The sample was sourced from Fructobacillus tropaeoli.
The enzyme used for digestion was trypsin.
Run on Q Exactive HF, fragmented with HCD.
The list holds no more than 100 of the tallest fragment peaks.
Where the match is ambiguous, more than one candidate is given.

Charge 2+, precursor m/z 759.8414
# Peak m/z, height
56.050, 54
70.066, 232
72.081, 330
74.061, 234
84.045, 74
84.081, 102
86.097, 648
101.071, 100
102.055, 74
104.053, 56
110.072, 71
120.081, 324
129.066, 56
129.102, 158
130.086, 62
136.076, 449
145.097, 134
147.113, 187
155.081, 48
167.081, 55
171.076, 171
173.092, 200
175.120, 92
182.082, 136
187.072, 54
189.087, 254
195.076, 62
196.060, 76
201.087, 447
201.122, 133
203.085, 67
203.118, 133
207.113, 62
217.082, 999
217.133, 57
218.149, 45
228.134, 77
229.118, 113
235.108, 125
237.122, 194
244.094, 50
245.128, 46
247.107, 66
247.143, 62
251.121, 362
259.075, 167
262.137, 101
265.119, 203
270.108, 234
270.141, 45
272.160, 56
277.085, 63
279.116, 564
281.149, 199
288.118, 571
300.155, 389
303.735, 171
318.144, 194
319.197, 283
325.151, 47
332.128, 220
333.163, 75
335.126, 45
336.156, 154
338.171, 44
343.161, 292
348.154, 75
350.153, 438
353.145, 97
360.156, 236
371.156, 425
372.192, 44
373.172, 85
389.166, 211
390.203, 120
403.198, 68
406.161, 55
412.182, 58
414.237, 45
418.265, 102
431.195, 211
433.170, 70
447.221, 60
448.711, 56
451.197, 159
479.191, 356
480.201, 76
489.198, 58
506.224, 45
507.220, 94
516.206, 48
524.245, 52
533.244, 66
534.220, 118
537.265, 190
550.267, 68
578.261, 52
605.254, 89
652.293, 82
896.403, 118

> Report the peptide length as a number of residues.
It contains 13 residues.

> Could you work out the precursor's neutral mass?
By the relation M = (m/z − 1.00728) × 2, M is 1517.668 Da.

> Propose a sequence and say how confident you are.
1) TDATYAPFDFQDK (prob. 99%)

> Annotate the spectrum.
- 147.113: y1
- 262.137: y2
- 537.265: y4
- 652.293: y5
- 448.711: y7 2+
- 217.082: b2
- 288.118: b3
- 389.166: b4
- 129.102: y1-H2O
- 130.086: y1-NH3
- 373.172: y3-NH3
- 270.108: b3-H2O
- 371.156: b4-H2O
- 534.220: b5-H2O
- 605.254: b6-H2O
- 74.061: a1
- 189.087: a2
- 318.144: int. ATY-H2O
- 336.156: int. ATY
- 360.156: int. PFD
- 431.195: int. APFD
- 507.220: int. PFDF
- 70.066: immonium P
- 84.045: immonium Q-NH3
- 84.081: immonium K-NH3
- 101.071: immonium Q
- 120.081: immonium F
- 136.076: immonium Y

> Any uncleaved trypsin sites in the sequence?
No.

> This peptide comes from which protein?
Glutamine-binding protein/glutamine transport system permease (FTRO_0060550, A0A3F3HFX7), residues 37 to 49 (not unique: other genes encoding it, 1).

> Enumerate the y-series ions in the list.
y1, y2, y4, y5 and y7.

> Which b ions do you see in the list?
b2, b3 and b4.